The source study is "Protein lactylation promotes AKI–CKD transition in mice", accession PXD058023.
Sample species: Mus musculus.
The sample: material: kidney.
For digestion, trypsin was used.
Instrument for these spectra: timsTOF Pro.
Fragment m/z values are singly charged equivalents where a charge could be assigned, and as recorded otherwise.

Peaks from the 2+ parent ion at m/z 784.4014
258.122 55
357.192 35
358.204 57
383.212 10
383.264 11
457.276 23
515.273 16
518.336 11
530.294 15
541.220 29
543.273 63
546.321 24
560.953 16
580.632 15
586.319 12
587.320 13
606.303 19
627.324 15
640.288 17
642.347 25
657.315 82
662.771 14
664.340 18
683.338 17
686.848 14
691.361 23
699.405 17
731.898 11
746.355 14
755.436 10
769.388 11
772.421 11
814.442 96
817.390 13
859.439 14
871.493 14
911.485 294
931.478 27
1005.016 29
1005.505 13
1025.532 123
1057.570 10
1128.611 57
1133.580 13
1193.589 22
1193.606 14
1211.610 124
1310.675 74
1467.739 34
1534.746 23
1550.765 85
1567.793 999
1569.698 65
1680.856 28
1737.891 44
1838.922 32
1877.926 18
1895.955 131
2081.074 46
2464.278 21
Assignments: y4 358.204 | y5 +V 457.276 | y6 +E 586.319 | y7 +L 699.405 | y9 +PD 911.485 | y10 +N 1025.532 | y11 +W 1211.610 | y11++ 606.303 | y12 +V 1310.675 | y13++ +A 691.361 | b2 +WA 258.122 | b3 +V 357.192 | b4 +W 543.273 | b5 +N 657.315 | y11-H2O 1193.589 | b5-NH3 640.288 | p 1567.793
Peptide call: WAVWNPDLEVGPGK - 99%
Modifications: none; Matched intensity: 64%; Bonds covered: 9 of 13; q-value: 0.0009; Protein match: Nephrocystin-4 (Nphp4, P59240); Organism: Mus musculus